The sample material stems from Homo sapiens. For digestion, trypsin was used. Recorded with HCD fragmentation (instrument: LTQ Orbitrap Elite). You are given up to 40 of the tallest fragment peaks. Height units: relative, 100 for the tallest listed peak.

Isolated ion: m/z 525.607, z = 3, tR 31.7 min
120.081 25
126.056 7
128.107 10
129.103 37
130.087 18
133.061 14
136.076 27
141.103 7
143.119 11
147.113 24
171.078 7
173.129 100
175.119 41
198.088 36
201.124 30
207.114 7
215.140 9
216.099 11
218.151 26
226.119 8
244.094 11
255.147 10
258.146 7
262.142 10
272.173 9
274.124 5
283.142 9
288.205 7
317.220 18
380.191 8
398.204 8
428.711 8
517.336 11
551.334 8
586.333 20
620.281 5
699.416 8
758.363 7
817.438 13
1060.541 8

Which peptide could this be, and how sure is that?
SIGSAVDQGNESIVAK
Confidence: firm

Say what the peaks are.
173.13	a2
129.10	y1-H2O
198.09	GSA-H2O internal
201.12	b2
218.15	y2
147.11	y1
317.22	y3
130.09	y1-NH3
817.44	y8
517.34	y5
244.09	DQ internal
216.10	GSA internal
398.20	b5-H2O
258.15	b3
758.36	b8

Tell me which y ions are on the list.
y1, y2, y3, y5 and y8.

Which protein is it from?
Rac GTPase-activating protein 1 (RACGAP1, Q9H0H5), residues 203 to 218.

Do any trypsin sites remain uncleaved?
It has none.

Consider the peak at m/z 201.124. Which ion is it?
m/z 201.124, ion b2, the first 2 residues (SI), charge 1+.